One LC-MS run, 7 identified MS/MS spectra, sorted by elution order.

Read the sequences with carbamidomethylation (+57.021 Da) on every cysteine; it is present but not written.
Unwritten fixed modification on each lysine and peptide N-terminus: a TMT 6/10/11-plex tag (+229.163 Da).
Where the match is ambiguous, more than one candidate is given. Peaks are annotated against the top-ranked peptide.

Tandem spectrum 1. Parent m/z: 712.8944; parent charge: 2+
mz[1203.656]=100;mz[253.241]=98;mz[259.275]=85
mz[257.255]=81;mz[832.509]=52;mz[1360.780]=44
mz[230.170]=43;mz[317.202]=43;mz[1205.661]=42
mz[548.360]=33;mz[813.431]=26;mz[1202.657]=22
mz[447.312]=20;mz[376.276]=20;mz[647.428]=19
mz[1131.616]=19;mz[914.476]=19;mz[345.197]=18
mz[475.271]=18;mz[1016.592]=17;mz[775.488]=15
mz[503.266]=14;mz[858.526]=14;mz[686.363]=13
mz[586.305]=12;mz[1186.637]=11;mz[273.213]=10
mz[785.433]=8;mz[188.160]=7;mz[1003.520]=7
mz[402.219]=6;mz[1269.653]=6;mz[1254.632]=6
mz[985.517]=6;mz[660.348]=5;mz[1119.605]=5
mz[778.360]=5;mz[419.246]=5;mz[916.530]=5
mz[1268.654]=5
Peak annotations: 230.170 intact tag | 317.202 a1 | 345.197 b1 | 376.276 y1 | 402.219 b2 | 447.312 y2 | 475.271 a3 | 503.266 b3 | 548.360 y3 | 586.305 b4-CH4SO | 647.428 y4 | 775.488 y5 | 778.360 b5 | 813.431 b6-CH4SO | 858.526 y6-CH4SO | 914.476 b7-CH4SO | 985.517 b8-CH4SO | 1016.592 y8-CH4SO
Rank 1: DGTM[Oxidation]QVTAK (firm, 99%)
Precursor mass error: -0.3 ppm

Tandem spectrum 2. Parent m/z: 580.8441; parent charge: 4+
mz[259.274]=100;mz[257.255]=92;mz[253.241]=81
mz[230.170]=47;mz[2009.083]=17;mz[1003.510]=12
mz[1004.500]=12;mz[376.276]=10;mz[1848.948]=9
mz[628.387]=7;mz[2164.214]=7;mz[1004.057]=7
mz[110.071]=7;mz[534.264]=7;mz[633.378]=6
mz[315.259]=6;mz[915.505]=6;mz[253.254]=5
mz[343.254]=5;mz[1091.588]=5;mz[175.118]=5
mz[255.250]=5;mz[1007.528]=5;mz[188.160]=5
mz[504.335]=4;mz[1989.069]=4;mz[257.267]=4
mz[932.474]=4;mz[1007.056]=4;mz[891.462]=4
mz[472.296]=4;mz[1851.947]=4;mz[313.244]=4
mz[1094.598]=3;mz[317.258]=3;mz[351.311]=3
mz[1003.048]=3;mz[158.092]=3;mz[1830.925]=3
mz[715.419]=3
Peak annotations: 230.170 intact tag | 315.259 a1 | 343.254 b1 | 376.276 y1 | 472.296 b2 | 504.335 y2 | 633.378 y3 | 891.462 y5
Rank 1: LEQKDKEEEQK (good, 90%)
Precursor mass error: +0.7 ppm

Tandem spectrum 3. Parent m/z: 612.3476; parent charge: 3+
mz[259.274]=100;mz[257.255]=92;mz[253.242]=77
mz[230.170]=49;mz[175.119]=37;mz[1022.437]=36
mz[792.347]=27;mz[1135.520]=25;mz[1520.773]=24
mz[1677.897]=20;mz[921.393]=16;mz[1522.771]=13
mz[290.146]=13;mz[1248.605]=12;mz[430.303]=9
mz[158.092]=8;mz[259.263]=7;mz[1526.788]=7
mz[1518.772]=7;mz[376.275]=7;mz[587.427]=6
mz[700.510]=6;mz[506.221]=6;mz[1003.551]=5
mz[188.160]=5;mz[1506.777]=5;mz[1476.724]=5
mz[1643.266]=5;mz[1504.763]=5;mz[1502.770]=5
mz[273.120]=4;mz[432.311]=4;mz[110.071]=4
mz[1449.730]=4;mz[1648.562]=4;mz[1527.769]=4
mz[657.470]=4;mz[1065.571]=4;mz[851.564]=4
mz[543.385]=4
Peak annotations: 158.092 y1-NH3 | 175.119 y1 | 230.170 intact tag | 273.120 y2-NH3 | 290.146 y2 | 506.221 y4 | 587.427 b1 | 700.510 b2 | 792.347 y7 | 921.393 y8 | 1022.437 y9 | 1135.520 y10 | 1248.605 y11
Rank 1: KLLTEGTQSEDR (firm, 99%)
Precursor mass error: +0.4 ppm

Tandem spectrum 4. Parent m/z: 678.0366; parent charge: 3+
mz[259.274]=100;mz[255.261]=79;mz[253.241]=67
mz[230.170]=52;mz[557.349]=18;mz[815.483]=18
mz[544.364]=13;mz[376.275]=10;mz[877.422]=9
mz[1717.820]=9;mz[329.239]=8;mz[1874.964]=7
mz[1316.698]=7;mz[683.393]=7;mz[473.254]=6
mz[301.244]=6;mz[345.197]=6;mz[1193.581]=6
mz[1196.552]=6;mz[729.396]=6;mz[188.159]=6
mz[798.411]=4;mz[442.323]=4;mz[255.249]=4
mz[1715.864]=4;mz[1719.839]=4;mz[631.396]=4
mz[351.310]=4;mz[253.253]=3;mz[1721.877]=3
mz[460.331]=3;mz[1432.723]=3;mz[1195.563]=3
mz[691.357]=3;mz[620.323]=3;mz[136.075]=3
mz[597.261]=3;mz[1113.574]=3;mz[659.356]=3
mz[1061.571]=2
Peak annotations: 136.075 immonium Y | 230.170 intact tag | 345.197 b1 | 376.275 y1 | 473.254 b2 | 620.323 b3 | 683.393 y4 | 691.357 b4 | 798.411 y5 | 877.422 b6
Rank 1: DQFAADKDGSYK (good, 90%)
Precursor mass error: -0.1 ppm

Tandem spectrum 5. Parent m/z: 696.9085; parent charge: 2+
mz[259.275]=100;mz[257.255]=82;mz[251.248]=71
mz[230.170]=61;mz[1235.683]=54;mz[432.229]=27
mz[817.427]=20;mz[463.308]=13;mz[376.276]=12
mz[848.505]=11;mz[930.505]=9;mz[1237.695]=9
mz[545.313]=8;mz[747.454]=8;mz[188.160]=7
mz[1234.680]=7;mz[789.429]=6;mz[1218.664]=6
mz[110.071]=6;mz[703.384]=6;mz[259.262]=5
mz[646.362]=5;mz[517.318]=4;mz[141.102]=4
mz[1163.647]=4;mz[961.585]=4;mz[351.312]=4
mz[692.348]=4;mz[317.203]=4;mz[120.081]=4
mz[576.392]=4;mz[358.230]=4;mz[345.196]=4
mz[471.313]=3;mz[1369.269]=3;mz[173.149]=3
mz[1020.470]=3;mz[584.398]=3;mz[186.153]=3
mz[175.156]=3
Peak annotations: 230.170 intact tag | 317.203 b1 | 376.276 y1 | 432.229 b2 | 463.308 y2 | 517.318 a3 | 545.313 b3 | 576.392 y3 | 646.362 b4 | 703.384 b5 | 747.454 y5 | 789.429 a6 | 817.427 b6 | 848.505 y6 | 930.505 b7 | 961.585 y7
Rank 1: SDITGNISK (firm, 99%)
Precursor mass error: -0.1 ppm

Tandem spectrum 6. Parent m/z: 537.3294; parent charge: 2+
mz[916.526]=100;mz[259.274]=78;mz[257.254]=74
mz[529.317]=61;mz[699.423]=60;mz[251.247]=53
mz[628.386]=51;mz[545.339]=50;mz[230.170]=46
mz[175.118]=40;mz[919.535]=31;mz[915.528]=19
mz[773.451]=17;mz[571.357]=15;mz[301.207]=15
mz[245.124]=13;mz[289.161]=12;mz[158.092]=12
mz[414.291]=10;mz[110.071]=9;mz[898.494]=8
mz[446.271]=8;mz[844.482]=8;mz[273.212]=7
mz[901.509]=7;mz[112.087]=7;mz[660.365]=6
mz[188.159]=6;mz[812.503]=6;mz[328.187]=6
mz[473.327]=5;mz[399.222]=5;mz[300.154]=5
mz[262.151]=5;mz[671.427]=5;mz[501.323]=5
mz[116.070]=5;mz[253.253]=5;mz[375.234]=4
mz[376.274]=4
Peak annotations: 112.087 immonium R-NH3 | 158.092 y1-NH3 | 175.118 y1 | 230.170 intact tag | 245.124 y2-NH3 | 262.151 y2 | 273.212 a1 | 301.207 b1 | 328.187 int(LDV) | 375.234 y3 | 399.222 int(LDVA) | 414.291 b2 | 446.271 y4 | 501.323 a3 | 529.317 b3 | 545.339 y5 | 628.386 b4 | 660.365 y6 | 671.427 a5 | 699.423 b5 | 773.451 y7 | 812.503 b6
Rank 1: ALDVAISR (firm, 99%)
Precursor mass error: -0.1 ppm

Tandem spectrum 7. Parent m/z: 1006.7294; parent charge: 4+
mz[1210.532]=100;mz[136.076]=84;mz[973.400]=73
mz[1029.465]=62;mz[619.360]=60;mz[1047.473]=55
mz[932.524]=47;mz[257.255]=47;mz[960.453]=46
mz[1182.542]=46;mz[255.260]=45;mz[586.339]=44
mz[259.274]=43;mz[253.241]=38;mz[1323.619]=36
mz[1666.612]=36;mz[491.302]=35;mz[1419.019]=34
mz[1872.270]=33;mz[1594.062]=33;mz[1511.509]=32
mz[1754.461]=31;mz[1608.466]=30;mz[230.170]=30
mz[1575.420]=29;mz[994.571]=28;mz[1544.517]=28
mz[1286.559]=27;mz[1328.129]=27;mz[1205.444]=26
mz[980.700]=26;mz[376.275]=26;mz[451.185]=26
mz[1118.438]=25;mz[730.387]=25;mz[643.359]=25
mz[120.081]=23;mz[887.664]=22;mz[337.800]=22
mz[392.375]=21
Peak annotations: 120.081 immonium F | 136.076 immonium Y | 230.170 intact tag | 376.275 y1 | 491.302 y2 | 586.339 b4 | 619.360 y3 | 643.359 b5 | 730.387 b6 | 932.524 y6 | 960.453 b8 | 1029.465 b9-H2O | 1047.473 b9 | 1182.542 a10 | 1210.532 b10 | 1323.619 b11
Rank 1: SPATGSDDSYLFCNVPEHHDLEDYIAELQDK (good, 90%)
Precursor mass error: -0.0 ppm

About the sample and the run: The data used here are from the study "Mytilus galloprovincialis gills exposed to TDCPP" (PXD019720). The sample under study is from Mytilus galloprovincialis. The sample: run type: fraction series; material: gills; mixed conditions: control, solvent control (acetone) and TDCPP 10 µg/L at 7 and 28 days; extract: high pH reversed-phase peptide fraction; fraction: fraction 4. The protease here was trypsin. The data come from LTQ Orbitrap Elite.